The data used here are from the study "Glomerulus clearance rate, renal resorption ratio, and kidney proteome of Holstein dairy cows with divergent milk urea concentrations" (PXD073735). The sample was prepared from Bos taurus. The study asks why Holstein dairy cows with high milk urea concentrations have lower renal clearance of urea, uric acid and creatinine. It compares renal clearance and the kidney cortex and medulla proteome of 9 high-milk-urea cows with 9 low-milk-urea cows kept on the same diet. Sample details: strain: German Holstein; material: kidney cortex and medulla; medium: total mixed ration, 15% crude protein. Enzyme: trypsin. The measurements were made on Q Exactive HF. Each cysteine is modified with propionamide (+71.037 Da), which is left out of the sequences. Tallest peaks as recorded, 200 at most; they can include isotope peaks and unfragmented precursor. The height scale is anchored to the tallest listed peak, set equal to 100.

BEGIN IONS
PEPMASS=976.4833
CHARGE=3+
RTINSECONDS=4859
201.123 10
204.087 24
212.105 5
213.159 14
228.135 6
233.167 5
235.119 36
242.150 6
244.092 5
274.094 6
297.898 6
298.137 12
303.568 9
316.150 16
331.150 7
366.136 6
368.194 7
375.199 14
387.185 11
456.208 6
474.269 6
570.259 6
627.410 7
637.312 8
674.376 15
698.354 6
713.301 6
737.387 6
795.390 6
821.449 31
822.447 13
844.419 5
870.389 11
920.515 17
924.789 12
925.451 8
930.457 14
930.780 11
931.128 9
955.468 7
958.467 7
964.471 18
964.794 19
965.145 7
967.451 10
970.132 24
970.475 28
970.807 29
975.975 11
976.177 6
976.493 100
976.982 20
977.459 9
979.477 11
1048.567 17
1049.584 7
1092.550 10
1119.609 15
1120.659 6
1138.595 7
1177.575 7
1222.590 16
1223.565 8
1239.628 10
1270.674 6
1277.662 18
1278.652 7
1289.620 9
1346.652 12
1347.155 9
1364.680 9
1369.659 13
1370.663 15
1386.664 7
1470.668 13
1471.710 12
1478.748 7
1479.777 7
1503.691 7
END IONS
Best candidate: DSLASTSSDSLGSLQNSGTAQVFSLVAER (prob. 0.90)
Molecular formula: C121H199N35O49
Precursor error: +4.3 ppm
Backbone bonds with an ion: 11 of 28
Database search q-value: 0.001
Protein match: E3 ubiquitin-protein ligase (UBR3, F1MQK6)
Residues: 1014-1042
Precursor neutral mass: 2926.428 Da
Peak labels: 298.137 b3-H2O; 316.150 b3; 375.199 y3; 387.185 b4; 456.208 b5-H2O; 474.269 y4; 674.376 y6; 795.390 y15-NH3++; 821.449 y7; 822.447 y7 isotope; 920.515 y8; 1048.567 y9; 1119.609 y10; 1277.662 y12; 1478.748 y14